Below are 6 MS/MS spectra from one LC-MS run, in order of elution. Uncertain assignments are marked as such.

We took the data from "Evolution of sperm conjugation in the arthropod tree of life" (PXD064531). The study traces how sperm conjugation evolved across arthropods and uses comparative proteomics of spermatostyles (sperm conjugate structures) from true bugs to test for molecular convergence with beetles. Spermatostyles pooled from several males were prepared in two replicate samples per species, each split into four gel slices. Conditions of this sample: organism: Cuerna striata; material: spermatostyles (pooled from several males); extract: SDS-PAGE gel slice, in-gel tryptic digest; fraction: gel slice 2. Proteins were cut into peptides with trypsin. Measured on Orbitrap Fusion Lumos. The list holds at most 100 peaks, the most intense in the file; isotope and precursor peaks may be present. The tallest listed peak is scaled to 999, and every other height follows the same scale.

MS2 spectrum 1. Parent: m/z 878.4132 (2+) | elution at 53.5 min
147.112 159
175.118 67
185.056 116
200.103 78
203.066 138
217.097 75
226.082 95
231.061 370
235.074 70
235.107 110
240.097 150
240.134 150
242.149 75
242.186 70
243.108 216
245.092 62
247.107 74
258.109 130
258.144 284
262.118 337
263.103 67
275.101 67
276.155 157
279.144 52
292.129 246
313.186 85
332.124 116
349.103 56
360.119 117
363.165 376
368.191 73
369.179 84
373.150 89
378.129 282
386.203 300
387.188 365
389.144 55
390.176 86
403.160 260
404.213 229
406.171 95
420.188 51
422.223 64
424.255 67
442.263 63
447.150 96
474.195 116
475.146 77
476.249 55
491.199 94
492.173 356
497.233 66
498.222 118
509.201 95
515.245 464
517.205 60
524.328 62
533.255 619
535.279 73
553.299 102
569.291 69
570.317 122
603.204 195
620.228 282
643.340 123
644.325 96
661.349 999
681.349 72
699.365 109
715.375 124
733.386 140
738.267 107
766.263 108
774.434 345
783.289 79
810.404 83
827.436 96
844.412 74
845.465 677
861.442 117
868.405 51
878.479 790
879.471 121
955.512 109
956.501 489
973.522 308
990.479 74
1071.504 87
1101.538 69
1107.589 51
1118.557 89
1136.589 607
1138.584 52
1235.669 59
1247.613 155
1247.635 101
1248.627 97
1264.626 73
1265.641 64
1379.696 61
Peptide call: no peptide assigned

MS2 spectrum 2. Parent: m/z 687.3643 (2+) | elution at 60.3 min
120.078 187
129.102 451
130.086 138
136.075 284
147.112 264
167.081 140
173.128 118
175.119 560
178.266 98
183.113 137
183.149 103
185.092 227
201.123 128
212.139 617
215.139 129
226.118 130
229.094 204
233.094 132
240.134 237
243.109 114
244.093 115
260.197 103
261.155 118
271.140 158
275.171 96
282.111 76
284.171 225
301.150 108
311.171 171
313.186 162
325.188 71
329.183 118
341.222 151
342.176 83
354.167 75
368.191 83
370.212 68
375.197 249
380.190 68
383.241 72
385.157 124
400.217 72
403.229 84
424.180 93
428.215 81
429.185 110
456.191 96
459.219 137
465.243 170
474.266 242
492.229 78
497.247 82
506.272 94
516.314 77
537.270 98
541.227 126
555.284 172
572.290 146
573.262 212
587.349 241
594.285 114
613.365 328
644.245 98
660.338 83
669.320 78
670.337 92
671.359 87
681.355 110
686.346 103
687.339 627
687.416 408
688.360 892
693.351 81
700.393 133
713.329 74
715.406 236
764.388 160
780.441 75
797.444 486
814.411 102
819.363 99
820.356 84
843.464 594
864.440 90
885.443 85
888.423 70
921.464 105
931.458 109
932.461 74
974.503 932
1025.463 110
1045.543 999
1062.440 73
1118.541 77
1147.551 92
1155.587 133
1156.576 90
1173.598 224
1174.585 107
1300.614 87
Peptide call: no confident match

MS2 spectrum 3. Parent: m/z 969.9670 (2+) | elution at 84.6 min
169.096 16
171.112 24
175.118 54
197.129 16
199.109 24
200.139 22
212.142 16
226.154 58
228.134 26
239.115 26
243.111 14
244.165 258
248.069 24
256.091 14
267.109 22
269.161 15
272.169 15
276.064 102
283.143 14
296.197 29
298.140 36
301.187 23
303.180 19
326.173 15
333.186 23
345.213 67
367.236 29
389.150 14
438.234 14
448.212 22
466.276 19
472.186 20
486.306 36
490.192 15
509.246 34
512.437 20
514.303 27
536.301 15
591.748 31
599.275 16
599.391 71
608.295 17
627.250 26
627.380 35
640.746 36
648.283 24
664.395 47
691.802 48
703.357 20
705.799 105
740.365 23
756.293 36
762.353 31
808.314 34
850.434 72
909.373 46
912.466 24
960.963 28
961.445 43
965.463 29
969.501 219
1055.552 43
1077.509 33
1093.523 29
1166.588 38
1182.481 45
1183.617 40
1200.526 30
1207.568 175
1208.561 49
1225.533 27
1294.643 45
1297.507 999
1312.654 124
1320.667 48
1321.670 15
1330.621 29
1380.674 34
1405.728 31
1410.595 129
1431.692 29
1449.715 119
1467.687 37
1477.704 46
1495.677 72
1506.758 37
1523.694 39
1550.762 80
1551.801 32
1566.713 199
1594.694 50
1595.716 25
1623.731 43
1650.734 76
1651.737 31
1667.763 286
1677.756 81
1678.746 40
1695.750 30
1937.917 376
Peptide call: no peptide assigned

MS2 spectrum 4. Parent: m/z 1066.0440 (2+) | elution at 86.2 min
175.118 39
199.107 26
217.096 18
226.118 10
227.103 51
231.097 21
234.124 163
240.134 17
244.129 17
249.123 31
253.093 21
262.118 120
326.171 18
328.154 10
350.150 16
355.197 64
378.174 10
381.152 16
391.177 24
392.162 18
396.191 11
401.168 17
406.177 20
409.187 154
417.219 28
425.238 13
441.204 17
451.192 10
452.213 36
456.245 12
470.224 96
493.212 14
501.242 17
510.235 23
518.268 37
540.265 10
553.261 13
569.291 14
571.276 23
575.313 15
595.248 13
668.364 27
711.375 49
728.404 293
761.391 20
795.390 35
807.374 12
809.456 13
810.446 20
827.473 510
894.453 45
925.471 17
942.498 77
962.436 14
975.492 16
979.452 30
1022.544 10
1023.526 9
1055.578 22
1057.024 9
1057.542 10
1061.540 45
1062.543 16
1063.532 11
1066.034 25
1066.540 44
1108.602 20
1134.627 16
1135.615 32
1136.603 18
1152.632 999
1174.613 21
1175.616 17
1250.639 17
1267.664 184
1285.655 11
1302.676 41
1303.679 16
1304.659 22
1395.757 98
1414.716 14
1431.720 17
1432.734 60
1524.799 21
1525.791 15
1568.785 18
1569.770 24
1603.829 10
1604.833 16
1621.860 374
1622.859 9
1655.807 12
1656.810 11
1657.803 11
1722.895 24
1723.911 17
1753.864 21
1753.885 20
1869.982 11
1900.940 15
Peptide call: unassigned

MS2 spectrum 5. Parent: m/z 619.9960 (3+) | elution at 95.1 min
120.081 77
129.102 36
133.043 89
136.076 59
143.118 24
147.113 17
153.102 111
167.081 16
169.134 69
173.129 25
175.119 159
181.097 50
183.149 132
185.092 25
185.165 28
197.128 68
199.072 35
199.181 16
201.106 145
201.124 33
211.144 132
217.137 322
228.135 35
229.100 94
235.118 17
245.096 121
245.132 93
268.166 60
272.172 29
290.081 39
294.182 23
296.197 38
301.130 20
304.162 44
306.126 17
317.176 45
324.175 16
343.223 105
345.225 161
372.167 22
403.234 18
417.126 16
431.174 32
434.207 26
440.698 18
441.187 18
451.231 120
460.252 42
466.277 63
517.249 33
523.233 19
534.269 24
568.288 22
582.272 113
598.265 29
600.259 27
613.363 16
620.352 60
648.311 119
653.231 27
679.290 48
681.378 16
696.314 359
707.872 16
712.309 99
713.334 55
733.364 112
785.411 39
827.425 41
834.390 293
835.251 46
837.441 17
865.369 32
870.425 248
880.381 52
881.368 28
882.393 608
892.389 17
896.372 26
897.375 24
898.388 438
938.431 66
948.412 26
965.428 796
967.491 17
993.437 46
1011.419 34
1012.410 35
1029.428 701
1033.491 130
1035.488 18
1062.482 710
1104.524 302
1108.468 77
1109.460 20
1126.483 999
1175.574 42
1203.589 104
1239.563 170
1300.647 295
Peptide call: MILSLPVAYHLC[Carbamidomethyl]N[Deamidated]GIR
Est. probability: 0.99
Peaks accounted for: imm(C(cam)) 133.043, imm(Y) 136.076, y1 175.119, a2 217.137, b2 245.132, y3 345.225, y4 460.252, y8++ 517.249, y6 733.364, y7 870.425, y8 1033.491, y9 1104.524, y10 1203.589, y11 1300.647

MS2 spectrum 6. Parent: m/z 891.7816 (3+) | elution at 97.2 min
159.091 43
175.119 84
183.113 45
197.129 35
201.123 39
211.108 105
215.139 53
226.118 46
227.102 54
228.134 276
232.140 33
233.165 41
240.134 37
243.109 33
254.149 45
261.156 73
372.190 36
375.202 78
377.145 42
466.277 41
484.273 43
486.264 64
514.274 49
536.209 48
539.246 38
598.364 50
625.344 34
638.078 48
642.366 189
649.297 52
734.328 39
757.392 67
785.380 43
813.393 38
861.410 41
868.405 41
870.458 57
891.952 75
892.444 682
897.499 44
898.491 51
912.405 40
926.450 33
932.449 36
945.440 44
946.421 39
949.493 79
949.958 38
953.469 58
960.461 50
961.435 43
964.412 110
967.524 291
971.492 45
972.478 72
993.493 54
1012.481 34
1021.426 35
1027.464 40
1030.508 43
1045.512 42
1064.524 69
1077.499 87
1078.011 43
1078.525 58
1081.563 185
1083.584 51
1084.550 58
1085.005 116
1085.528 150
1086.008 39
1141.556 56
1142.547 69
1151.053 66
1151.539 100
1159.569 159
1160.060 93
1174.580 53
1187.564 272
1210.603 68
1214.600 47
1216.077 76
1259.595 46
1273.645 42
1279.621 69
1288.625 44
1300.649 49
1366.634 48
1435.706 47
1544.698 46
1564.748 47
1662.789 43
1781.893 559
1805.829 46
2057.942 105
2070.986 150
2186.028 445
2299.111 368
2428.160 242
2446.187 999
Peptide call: VQFLNSSFIEIYENPIDRPQNK and a sodium ion in place of a proton (+21.982 Da), position not fixed by the fragments
Est. probability: 0.90
Peaks accounted for: b2-NH3 211.108, int. PQ 226.118, b2 228.134, int. QN 243.109, y2 261.156, y3-NH3 372.190, b3 375.202, y8++ 484.273, y4 486.264, y5-NH3 625.344, y5 642.366, y6 757.392, y7 870.458, y15++ 949.493, y8 967.524, y9-NH3 1064.524, y9 1081.563, y18-NH3++ 1085.005, b18-H2O++ 1085.528, y19-NH3++ 1141.556, a10 1159.569, b10 1187.564, y10 1210.603, y20-H2O++ 1214.600, b11 1300.649, y18 2186.028, y19 2299.111, y20-H2O 2428.160, y20 2446.187